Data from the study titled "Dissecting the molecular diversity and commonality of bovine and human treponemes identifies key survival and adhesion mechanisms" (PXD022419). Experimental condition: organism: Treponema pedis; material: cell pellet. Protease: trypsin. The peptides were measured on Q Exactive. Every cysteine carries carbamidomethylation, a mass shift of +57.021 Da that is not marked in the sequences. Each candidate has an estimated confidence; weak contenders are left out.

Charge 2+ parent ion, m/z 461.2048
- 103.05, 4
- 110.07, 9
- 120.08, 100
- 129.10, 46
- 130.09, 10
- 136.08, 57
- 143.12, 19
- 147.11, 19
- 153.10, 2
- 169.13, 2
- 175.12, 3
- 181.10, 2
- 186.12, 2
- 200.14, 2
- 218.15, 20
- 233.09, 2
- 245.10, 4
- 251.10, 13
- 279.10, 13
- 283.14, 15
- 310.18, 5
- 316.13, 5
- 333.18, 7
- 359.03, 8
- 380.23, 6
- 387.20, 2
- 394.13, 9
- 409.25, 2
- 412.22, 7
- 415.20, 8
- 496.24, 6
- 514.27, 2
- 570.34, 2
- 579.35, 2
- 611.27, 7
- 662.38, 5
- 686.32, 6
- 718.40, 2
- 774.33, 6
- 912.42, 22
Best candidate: FYDYDAK (confidence 0.99)
PTMs: none | Calculated monoisotopic mass: 920.3916 Da | Cleavages seen: 6 of 6
What each peak is:
120.08,imm F
129.10,y1-H2O
130.09,y1-NH3
136.08,imm Y
147.11,y1
200.14,y2-H2O
218.15,y2
251.10,internal-YD-CO
279.10,internal-YD
283.14,a2
333.18,y3
394.13,internal-DYD
496.24,y4
611.27,y5
774.33,y6
Apparently also in the isolation window: VPM[Oxidation]AVVYK, 2+, precursor 461.76. Ions: y2 310.18, y3 409.25, b4 415.20, b5 514.27, y5 579.35